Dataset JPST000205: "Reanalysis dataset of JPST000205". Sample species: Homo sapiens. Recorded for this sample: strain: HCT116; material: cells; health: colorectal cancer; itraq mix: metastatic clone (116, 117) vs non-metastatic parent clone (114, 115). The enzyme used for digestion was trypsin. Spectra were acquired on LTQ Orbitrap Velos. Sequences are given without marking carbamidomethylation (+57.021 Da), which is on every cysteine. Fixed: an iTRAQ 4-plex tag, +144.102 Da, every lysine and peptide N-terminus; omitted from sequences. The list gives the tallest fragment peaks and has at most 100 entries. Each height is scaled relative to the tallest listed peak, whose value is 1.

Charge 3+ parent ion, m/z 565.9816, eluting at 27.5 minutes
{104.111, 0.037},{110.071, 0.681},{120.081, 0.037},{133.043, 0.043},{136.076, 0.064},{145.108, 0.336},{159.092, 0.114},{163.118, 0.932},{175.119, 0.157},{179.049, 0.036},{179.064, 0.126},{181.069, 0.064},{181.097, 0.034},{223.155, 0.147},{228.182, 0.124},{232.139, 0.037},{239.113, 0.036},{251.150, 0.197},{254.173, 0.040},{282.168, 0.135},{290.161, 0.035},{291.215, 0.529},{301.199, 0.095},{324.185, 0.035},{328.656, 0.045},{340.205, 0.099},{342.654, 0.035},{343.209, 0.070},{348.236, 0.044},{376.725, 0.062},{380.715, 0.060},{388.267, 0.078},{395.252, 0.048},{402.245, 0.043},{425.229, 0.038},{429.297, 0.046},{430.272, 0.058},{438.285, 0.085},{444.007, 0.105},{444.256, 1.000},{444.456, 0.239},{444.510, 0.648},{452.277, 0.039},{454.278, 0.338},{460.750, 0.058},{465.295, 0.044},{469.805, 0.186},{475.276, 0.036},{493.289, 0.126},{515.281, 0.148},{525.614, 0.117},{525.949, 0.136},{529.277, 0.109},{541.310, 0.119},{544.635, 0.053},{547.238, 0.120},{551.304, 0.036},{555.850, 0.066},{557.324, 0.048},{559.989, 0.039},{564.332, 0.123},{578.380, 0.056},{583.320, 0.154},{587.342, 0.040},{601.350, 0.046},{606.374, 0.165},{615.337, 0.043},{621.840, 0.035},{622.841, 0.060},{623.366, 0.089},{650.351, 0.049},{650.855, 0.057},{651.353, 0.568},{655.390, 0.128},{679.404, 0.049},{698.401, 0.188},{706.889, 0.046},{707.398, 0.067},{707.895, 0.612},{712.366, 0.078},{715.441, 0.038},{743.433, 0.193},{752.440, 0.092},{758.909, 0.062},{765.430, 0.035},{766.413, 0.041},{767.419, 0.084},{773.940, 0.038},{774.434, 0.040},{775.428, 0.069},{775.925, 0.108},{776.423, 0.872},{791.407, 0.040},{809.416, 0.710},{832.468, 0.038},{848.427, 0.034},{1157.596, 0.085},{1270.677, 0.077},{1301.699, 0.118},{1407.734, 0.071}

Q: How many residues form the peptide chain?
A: Residue count: 10.

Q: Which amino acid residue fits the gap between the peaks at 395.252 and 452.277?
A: A residue mass of 57.021, that of glycine (G), matches the observed gap of 57.025.

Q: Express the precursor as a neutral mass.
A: 1694.923 Da, found by subtracting 1.00728 from the m/z and multiplying the difference by 3.

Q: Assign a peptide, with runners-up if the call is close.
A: HLGYKPEEYK
Reliability: 99%

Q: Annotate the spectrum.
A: imm H at 110.071, imm Y at 136.076, intact tag at 145.108, a_1 at 254.173, b_1 at 282.168, y_1 at 291.215, b_2 at 395.252, b_3 at 452.277, y_2 at 454.278, internal GYK at 493.289, y_6^2+ at 541.310, b_7^2+ at 557.324, y_3 at 583.320, a_4 at 587.342, internal LGYK at 606.374, b_4 at 615.337, b_8^2+ at 621.840, y_7^2+ at 622.841, y_8^2+ at 651.353, y_9^2+ at 707.895, y_4 at 712.366, y_5-18 at 791.407, y_5 at 809.416, y_8 at 1301.699

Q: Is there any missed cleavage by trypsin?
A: None present.

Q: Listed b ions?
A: b1, b2, b3, b4, b7 and b8.